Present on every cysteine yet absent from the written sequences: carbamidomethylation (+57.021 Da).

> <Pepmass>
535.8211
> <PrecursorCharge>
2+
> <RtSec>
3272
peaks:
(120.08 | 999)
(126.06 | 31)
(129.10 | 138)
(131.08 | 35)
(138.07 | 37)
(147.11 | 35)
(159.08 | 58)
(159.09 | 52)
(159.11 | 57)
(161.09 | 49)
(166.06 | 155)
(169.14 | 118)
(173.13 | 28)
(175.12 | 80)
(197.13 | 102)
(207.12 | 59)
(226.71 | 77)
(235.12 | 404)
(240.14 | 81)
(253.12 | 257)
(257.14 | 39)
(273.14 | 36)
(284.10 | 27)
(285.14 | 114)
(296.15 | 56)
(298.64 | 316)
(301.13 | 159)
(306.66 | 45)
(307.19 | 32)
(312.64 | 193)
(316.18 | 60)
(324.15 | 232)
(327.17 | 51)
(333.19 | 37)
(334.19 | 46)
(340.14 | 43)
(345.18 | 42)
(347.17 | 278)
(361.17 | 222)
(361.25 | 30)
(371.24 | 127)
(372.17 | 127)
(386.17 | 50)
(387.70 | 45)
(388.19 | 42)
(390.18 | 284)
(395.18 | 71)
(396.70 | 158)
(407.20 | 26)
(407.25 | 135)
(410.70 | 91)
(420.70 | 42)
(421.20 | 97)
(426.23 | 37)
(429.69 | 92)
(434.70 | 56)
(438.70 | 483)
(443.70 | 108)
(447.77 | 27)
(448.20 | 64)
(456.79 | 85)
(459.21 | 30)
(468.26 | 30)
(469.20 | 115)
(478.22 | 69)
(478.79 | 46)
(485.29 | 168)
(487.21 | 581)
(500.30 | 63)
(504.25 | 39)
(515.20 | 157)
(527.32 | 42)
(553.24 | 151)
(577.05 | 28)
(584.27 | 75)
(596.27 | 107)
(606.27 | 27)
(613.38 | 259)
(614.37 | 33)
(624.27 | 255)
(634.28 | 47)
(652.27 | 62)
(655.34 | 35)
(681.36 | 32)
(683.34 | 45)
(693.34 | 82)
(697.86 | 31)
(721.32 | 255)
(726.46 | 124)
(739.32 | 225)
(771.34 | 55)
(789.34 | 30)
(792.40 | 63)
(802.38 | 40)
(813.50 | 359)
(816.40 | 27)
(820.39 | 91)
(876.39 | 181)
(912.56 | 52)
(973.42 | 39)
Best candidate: ASVSLKNPVR (prob. 99%)
Mods: none | Calculated mass: 1069.6244 Da | Mass error: +3.0 ppm | Source protein: Probable ATP-dependent RNA helicase DDX27 (DDX27, Q96GQ7) | Protein positions: 382-391 | Protein's organism: Homo sapiens | Precursor neutral mass: 1069.628 Da | Termini: one end was not made by the enzyme
Matched peaks: 175.12 y1 | 371.24 y3 | 485.29 y4 | 613.38 y5 | 726.46 y6 | 813.50 y7 | 407.25 y7²⁺ | 912.56 y8 | 456.79 y8²⁺ | 500.30 y9²⁺ | 159.08 b2 | 345.18 b4 | 468.26 y4-NH3 | 240.14 b3-H2O | 327.17 b4-H2O | 131.08 a2

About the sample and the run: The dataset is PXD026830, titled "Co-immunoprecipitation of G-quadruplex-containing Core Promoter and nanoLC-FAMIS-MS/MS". In terms of species, the sample is from Homo sapiens. Conditions of this sample: strain: HEK293T; material: nuclear extract; extract: pull-down with biotinylated G4-containing core promoter DNA; treatment: vehicle (DMSO). Digest: trypsin. Which instrument and fragmentation? Orbitrap Exploris 480 and HCD.